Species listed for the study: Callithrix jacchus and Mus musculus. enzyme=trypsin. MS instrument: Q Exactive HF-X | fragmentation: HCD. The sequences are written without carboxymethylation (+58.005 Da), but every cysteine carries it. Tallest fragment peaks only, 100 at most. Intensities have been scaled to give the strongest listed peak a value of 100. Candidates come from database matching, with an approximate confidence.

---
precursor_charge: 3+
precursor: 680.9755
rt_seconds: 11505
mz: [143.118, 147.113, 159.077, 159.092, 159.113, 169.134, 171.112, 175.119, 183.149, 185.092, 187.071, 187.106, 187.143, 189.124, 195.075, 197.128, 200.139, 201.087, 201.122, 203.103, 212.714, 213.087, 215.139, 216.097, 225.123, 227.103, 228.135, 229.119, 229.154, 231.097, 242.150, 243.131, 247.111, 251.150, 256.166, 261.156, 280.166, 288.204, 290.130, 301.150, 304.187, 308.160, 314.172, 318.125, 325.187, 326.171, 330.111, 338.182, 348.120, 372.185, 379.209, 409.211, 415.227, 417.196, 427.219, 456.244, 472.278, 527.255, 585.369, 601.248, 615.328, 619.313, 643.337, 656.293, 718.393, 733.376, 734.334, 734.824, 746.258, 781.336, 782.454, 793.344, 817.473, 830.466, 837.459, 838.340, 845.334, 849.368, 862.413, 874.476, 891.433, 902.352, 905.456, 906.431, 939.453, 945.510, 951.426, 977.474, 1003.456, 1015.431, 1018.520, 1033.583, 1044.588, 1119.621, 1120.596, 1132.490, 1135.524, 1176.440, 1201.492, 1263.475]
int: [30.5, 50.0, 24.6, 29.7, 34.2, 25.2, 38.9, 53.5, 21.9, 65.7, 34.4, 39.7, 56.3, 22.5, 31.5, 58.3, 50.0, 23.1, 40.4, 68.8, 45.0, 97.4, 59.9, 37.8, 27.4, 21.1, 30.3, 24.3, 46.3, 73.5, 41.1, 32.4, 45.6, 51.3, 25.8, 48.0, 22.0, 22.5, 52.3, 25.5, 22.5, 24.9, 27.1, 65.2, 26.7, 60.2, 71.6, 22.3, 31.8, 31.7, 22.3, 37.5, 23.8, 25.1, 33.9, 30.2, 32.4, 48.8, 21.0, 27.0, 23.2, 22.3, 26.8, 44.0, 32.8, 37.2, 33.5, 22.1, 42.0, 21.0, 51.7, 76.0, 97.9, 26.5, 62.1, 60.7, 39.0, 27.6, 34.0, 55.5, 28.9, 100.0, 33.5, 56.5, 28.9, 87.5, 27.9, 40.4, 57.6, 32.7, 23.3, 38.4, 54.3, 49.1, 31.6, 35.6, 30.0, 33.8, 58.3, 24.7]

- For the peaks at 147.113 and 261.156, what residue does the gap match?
  The peaks are 114.043 apart, matching asparagine (N) with residue mass 114.043.

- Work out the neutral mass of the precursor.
  Neutral mass = 3 × (m/z − 1.00728) = 2039.905 Da.

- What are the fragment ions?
  b2-H2O 213.087; b2 231.097; a2 203.103; b3-H2O 326.171; y8 1003.456; y1 147.113; y4 527.255; y2 261.156; y5 656.293; y9 1132.490; b4-H2O 427.219; y3-H2O 372.185; y8-CH4SO 939.453; y14(2+) 849.368

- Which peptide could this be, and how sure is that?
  {"ETLTETSFESM[+15.9949]IEHENK": "very strong, 99%"}

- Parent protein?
  Reticulon (RTN4, F7ICF0, Callithrix jacchus), residues 771 to 787.

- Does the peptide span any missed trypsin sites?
  None present.

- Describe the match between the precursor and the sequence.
  Expected m/z 680.9737; deviation +2.6 ppm.

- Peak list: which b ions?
  b2.